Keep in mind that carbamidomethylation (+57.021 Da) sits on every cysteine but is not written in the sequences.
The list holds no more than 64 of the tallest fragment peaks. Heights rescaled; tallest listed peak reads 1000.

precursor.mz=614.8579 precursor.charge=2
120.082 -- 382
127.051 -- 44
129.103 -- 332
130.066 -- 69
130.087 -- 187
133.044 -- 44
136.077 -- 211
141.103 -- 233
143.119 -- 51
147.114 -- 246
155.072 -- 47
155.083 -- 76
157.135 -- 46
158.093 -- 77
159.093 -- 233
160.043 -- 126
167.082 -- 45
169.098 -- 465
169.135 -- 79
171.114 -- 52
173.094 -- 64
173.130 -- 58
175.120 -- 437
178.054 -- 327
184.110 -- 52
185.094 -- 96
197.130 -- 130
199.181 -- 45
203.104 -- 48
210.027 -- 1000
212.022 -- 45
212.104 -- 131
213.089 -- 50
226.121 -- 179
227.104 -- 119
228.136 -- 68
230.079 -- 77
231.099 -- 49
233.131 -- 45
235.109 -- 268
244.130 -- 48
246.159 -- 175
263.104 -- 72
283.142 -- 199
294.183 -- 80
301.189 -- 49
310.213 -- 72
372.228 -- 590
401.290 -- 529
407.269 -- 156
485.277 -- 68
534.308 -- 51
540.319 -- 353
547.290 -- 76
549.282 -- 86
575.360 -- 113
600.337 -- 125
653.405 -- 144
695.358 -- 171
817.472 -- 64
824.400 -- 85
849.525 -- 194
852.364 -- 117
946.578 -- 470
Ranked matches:
#1 PANPPVLPAPQK | confident
Modified residues: none; Elemental formula: C57H93N15O15; Calculated mass: 1227.6976 Da; Error: +3.0 ppm; Share of listed intensity explained: 37%; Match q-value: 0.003; Protein match: Endoplasmic reticulum mannosyl-oligosaccharide 1,2-alpha-mannosidase (MAN1B1, Q9UKM7); Position in protein: 130-141
Ions assigned:
129.103: y1-18
130.087: y1-17
141.103: a2
147.114: y1
169.098: b2
283.142: b3
294.183: PPV internal
310.213: PVL internal
372.228: y3
407.269: PPVL internal
540.319: y5
575.360: PPVLPA internal
653.405: y6
849.525: y8
946.578: y9

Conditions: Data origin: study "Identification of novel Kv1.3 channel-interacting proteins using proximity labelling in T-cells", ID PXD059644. Sample from Homo sapiens. For digestion, trypsin was used. Note that the instrument was Q Exactive. The software merged each recognised isotope cluster into one peak at charge 1.